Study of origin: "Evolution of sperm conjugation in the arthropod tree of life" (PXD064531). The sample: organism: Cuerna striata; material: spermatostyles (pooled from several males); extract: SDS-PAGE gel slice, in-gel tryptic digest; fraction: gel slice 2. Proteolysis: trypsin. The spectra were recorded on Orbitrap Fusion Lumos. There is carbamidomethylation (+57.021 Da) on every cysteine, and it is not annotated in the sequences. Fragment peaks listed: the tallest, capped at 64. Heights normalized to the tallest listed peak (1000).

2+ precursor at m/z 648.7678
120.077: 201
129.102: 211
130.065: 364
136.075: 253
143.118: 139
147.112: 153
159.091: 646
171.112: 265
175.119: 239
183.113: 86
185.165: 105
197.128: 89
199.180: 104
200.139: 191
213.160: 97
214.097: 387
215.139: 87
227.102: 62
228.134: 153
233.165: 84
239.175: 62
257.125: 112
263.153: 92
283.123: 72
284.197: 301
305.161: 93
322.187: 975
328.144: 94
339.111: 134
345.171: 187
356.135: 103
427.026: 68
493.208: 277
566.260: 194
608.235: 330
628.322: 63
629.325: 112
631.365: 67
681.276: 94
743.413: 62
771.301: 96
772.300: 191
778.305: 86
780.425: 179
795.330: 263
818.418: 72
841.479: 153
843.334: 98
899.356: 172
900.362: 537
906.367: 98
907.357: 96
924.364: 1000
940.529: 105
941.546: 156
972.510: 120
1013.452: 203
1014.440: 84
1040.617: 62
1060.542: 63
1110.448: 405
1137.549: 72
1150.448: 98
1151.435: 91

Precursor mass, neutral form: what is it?
With 1.00728 as the proton mass, (m/z − 1.00728) × 2 = 1295.521 Da.

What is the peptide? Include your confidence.
WWENDEDFR
Match confidence: high

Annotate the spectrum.
175.119 -> y1 | 322.187 -> y2 | 566.260 -> y4 | 681.276 -> y5 | 795.330 -> y6 | 924.364 -> y7 | 1110.448 -> y8 | 305.161 -> y2-NH3 | 778.305 -> y6-NH3 | 906.367 -> y7-H2O | 907.357 -> y7-NH3 | 345.171 -> a2 | 159.091 -> W immonium

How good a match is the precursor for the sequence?
The mass error is +0.3 ppm, as the calculated m/z is 648.7676.

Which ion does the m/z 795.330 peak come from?
m/z 795.330 is labelled y6, which refers to the last 6 residues (NDEDFR), charge 1+.

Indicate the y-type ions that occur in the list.
y1, y2, y4, y5, y6, y7 and y8.